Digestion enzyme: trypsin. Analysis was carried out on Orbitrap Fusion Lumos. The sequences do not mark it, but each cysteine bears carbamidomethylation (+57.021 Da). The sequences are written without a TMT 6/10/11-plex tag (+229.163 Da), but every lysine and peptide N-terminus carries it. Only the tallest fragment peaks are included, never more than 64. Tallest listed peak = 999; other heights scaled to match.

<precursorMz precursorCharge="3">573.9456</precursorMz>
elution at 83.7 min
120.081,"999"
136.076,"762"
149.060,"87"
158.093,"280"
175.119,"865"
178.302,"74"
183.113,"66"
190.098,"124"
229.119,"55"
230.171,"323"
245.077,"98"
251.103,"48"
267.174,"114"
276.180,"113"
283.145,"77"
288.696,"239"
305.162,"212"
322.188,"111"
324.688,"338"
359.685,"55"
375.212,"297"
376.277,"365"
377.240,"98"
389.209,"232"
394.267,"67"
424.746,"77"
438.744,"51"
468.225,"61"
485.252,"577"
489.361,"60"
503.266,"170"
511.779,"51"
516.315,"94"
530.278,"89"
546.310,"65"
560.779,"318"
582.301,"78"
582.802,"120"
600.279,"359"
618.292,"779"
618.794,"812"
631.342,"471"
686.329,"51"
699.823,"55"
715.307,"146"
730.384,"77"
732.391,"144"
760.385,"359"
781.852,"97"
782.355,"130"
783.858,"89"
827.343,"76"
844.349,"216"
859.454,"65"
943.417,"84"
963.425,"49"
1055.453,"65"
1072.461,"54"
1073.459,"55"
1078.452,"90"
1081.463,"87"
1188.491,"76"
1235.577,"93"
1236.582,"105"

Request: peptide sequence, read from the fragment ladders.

For precursor m/z 573.9456 and charge 3+: neutral mass 1718.815 Da.

y ions read from the C-terminal end; the starting point is water plus a proton (19.018):
y1 175.119: +156.101 = R
y2 322.188: +147.069 = F
y3 485.252: +163.064 = Y
y4 600.279: +115.027 = D
y5 715.307: +115.028 = D
y6 844.349: +129.042 = E
y7 943.417: +99.068 = V
y8 1072.461: +129.044 = E
MH+ - last y ion: 647.36 = unidentified residues

With a proton (1.007) as the starting point, the b ladder from the N-terminus reads:
b1 377.240: +376.233 = F with the terminal +229.16
b 1235.577: +858.337 = unidentified residues
Remaining mass between the last b ion and MH+ - H2O: 466.23 = unidentified residues

Between the cleavages of b 377.240 and y 1072.461, by the precursor mass: 271.13 = a gap that fits D + R (order open)

So far the sequence reads F[271.13 Da]EVEDDYFR, with masses in place of the unread parts.

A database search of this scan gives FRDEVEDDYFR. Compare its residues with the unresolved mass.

RD accounts for the 271.13 gap (calc. 271.128).
Its calculated mass is 1718.810 Da, and the precursor gives 1718.815.

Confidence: near certain
Peak labels: 120.081 is immonium F | 136.076 is immonium Y | 158.093 is y1-NH3 | 175.119 is y1 | 229.119 is int. EV | 230.171 is intact tag | 245.077 is int. DE | 267.174 is b2++ | 305.162 is y2-NH3 | 322.188 is y2 | 324.688 is b3++ | 377.240 is b1 | 389.209 is b4++ | 438.744 is b5++ | 468.225 is y3-NH3 | 485.252 is y3 | 503.266 is b6++ | 516.315 is b2-NH3 | 560.779 is b7++ | 600.279 is y4 | 618.292 is b8++ | 618.794 is b8++ isotope | 631.342 is b3-NH3 | 699.823 is b9++ | 715.307 is y5 | 760.385 is b4-NH3 | 844.349 is y6 | 859.454 is b5-NH3 | 943.417 is y7 | 1072.461 is y8 | 1073.459 is y8 isotope | 1235.577 is b8 | 1236.582 is b8 isotope